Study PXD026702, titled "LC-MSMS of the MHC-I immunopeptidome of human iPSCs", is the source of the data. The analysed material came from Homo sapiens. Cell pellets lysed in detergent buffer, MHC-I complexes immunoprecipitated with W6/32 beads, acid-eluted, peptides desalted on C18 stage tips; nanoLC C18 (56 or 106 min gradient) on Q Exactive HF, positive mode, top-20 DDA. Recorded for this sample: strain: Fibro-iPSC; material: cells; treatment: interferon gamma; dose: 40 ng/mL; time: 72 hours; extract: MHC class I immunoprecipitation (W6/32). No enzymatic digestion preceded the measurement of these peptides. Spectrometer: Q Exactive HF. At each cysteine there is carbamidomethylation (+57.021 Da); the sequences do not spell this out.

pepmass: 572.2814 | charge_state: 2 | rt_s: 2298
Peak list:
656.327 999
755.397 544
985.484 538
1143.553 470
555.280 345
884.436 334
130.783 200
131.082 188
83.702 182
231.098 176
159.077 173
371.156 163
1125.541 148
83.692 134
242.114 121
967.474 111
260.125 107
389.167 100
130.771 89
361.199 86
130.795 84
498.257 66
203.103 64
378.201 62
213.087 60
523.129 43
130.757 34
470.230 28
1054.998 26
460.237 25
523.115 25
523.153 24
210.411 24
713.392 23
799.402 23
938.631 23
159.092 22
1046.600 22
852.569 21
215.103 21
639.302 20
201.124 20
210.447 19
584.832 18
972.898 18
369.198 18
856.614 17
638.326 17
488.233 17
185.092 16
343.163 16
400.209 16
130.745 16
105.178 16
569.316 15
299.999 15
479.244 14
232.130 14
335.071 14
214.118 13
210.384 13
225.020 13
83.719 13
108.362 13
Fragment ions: a2 = 131.082, b2 = 159.077, imm(W) = 159.092, int. VT = 201.124, int. TE-28 = 203.103, int. TE-18 = 213.087, int. TE = 231.098, a3 = 232.130, b3-18 = 242.114, b3 = 260.125, y2 = 361.199, y6-18^2 = 369.198, b4-18 = 371.156, y6^2 = 378.201, b4 = 389.167, b5 = 488.233, y3 = 498.257, y4 = 555.280, y5-17 = 639.302, y5 = 656.327, y6 = 755.397, y7 = 884.436, y8-18 = 967.474, y8 = 985.484, p = 1143.553
Match: SATEVTGHRW
Conf.: 99%
Elemental formula: C49H74N16O16 | Precursor error: +1.2 ppm | Intensity explained: 76% | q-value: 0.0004 | From protein: Basigin (BSG, P35613) | Residues: 162-171 | Protein's organism: Homo sapiens | Observed mass: 1142.548 Da